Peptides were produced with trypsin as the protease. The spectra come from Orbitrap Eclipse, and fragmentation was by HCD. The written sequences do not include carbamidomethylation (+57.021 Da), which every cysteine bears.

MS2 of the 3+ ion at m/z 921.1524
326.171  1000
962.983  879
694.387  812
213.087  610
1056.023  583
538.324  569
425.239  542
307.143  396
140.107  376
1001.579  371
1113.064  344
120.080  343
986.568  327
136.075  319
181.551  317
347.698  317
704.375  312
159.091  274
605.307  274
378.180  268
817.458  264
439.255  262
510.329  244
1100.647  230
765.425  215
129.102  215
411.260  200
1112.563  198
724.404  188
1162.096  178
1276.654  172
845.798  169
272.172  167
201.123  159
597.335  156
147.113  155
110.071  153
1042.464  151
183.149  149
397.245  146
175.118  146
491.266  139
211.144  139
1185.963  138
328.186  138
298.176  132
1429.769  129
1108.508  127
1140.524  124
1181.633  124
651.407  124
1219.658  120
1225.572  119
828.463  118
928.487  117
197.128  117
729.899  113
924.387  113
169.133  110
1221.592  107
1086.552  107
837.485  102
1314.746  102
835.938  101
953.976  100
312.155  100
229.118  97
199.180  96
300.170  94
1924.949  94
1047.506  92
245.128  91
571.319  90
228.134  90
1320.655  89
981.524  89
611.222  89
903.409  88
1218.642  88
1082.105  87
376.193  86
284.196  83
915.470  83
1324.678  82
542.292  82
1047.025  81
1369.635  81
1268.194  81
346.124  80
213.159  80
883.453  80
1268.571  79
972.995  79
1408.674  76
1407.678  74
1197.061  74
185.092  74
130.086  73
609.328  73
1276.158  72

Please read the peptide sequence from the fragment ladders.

Precursor neutral mass is 2760.435 Da (m/z 921.1524, charge state 3+).

Reading from the C-terminal end, the y series starts at water plus a proton (19.018):
y1 147.113: +128.095 = K
y2 307.143: +160.030 = C(+57.02)
y3 378.180: +71.037 = A
y4 491.266: +113.086 = L/I
y5 605.307: +114.041 = N
y6 704.375: +99.068 = V
y7 817.458: +113.083 = L/I
y 1001.579: +184.121 = a mass that would fit A + L/I
y 1100.647: +99.068 = V
y 1314.746: +214.099 = a mass that would fit D + V
y 1429.769: +115.023 = D
y 1924.949: +495.180 = residues left unassigned
Between the last y ion and the whole peptide (MH+): 836.49 = residues left unassigned

Series: b; read from: N-terminus; start: a proton (1.007):
b2 211.144: +210.137 = a mass that would fit L/I + P
b3 326.171: +115.027 = D
b4 439.255: +113.084 = L/I
b5 538.324: +99.069 = V
b6 651.407: +113.083 = L/I
b7 837.485: +186.078 = W

These steps get as far as [210.137]DLVLW[495.180]D[214.099]V[184.121]LVNLACK, leaving the gaps open. L stands for leucine or isoleucine, which have the same mass.

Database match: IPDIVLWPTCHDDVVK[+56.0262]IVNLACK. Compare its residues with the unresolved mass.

210.137 Da is IP, whose residues add up to 210.137.
495.180 Da is PTC[+57.0215]H, whose residues add up to 495.190.
214.099 Da is DV, whose residues add up to 214.095.
184.121 Da is K[+56.0262], whose residues add up to 184.121.
Its calculated mass is 2760.434 Da, and the precursor gives 2760.435.

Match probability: 90%
Interpreted peaks:
  326.171 b3
  962.983 y16++
  213.087 int(PD)
  1056.023 y17++
  538.324 b5
  425.239 int(PDIV)
  307.143 y2
  1001.579 y8
  1113.064 y18++ isotope
  704.375 y6
  159.091 imm(W)
  605.307 y5
  378.180 y3
  817.458 y7
  439.255 b4
  510.329 a5
  1100.647 y9
  129.102 y1-H2O
  411.260 a4
  1112.563 y18++
  724.404 int(PDIVLW)
  1162.096 y19++
  1276.654 y21++ isotope
  201.123 int(DI-CO)
  147.113 y1
  110.071 imm(H)
  183.149 a2
  491.266 y4
  211.144 b2
  328.186 int(DIV)
  298.176 a3
  1429.769 y12
  651.407 b6
  837.485 b7
  1314.746 y11
  953.976 y16-H2O++
  229.118 int(DI)
  300.170 int(LW)
  1924.949 y16
  1047.506 y17-NH3++
  228.134 int(NL)
  611.222 int(PTCHD)
  1218.642 y20++
  284.196 int(VK[+56.0262])
  915.470 prec-NH3+++
  1324.678 y22++
  1047.025 y17-H2O++
  213.159 int(IV)
  883.453 y22+++
  972.995 b16++
  185.092 int(PD-CO)
  130.086 y1-NH3
  1276.158 y21++